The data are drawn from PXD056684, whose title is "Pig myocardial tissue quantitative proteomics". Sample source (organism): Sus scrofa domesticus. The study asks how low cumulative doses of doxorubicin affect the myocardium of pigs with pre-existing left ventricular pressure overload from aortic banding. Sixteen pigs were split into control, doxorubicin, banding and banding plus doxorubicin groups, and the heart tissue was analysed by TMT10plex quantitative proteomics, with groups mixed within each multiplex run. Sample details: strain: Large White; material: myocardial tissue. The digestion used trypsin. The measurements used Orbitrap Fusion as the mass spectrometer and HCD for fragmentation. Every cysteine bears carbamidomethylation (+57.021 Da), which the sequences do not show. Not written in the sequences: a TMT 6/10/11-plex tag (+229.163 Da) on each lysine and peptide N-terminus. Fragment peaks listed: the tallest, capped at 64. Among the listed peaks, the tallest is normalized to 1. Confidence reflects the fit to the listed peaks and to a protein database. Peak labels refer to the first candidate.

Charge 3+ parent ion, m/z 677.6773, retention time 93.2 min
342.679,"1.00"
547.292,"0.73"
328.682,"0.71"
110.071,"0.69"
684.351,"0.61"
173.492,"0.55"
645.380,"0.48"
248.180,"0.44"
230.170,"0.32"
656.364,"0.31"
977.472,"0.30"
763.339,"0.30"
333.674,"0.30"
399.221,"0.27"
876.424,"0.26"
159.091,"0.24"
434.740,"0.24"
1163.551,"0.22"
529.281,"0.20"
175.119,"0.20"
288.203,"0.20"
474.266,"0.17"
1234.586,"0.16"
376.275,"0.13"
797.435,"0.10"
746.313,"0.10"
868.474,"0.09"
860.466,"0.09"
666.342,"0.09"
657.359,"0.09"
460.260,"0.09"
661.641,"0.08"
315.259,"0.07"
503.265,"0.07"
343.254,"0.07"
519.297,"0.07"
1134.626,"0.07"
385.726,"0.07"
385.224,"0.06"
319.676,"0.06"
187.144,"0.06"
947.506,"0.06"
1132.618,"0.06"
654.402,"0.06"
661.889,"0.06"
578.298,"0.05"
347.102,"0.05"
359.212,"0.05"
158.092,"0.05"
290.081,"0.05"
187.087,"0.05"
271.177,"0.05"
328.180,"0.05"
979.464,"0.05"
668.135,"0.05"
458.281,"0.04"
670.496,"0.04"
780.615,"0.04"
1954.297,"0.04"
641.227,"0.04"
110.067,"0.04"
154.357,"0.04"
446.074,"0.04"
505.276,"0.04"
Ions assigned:
110.071: imm H
158.092: y1-NH3
159.091: imm W
175.119: y1
230.170: tag ion
271.177: y2-NH3
288.203: y2
290.081: internal CE
333.674: b4-H2O^2
342.679: b4^2
347.102: internal CEG
359.212: b1
399.221: b5^2
434.740: b6^2
460.260: b2
474.266: y4
519.297: a3
529.281: b3-H2O
547.292: b3
578.298: b8^2
666.342: b4-H2O
684.351: b4
746.313: y6-NH3
763.339: y6
797.435: b5
868.474: b6
876.424: y7
977.472: y8
1163.551: y9
1234.586: y10
First choice: ETSHLAWTICEGELR
Posterior probability: 99%
Alternative assignments: -
Modifications: only the fixed ones | Calculated monoisotopic mass: 2030.0094 Da | Error: +0.3 ppm | Intensity explained: 63% | Bond coverage: 12 of 14 | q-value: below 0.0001 | Stretches of unproven order: C10-E11, G12-E13